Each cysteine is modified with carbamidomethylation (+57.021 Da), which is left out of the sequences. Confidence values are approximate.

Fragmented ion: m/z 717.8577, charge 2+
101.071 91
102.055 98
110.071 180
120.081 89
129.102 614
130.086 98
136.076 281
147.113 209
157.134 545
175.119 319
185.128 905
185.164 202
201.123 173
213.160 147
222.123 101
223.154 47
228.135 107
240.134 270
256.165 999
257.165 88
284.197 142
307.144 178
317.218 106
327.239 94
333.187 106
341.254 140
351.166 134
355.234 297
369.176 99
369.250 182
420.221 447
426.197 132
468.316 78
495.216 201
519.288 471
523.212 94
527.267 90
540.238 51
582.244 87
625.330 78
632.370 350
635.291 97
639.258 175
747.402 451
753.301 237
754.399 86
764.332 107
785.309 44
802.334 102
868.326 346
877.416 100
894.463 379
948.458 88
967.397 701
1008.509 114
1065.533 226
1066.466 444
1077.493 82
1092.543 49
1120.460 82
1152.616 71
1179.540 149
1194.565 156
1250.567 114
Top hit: IAALVVDNGSGMCK (confidence 99%)
Modified residues: only the fixed ones; Elemental formula: C59H103N17O20S2; Precursor error: +0.1 ppm; Bonds covered: 10 of 13; Source protein: Actin, cytoplasmic 1 (Actb, P60710); Residues: 5-18; Termini: one end was not made by the enzyme; Order taken from the database: I1-A2, S10-M12
Peak assignments:
101.071 91 n/a
102.055 98 n/a
110.071 180 n/a
120.081 89 n/a
129.102 614 y1-H2O
130.086 98 y1-NH3
136.076 281 n/a
147.113 209 y1
157.134 545 a2
175.119 319 n/a
185.128 905 b2
185.164 202 internal LV-CO
201.123 173 n/a
213.160 147 internal LV
222.123 101 n/a
223.154 47 n/a
228.135 107 n/a
240.134 270 n/a
256.165 999 b3
257.165 88 n/a
284.197 142 internal ALV
307.144 178 y2
317.218 106 n/a
327.239 94 n/a
333.187 106 n/a
341.254 140 a4
351.166 134 n/a
355.234 297 internal AALV
369.176 99 n/a
369.250 182 b4
420.221 447 n/a
426.197 132 n/a
468.316 78 b5
495.216 201 n/a
519.288 471 n/a
523.212 94 n/a
527.267 90 n/a
540.238 51 n/a
582.244 87 y5
625.330 78 n/a
632.370 350 n/a
635.291 97 n/a
639.258 175 y6
747.402 451 n/a
753.301 237 y7
754.399 86 n/a
764.332 107 n/a
785.309 44 n/a
802.334 102 n/a
868.326 346 y8
877.416 100 n/a
894.463 379 n/a
948.458 88 n/a
967.397 701 y9
1008.509 114 n/a
1065.533 226 n/a
1066.466 444 y10
1077.493 82 n/a
1092.543 49 n/a
1120.460 82 n/a
1152.616 71 n/a
1179.540 149 y11
1194.565 156 n/a
1250.567 114 n/a

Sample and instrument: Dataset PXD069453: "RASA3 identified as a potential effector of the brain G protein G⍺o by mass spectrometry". The sample analysed here came from Mus musculus. Sample conditions: material: whole brain lysate immunoprecipitate; treatment: anti-Gαo IP, GDP; dose: 100 µM nucleotide; extract: gel plug in-gel tryptic digest. Proteolysis: trypsin. Run on Q Exactive Plus, fragmented with HCD.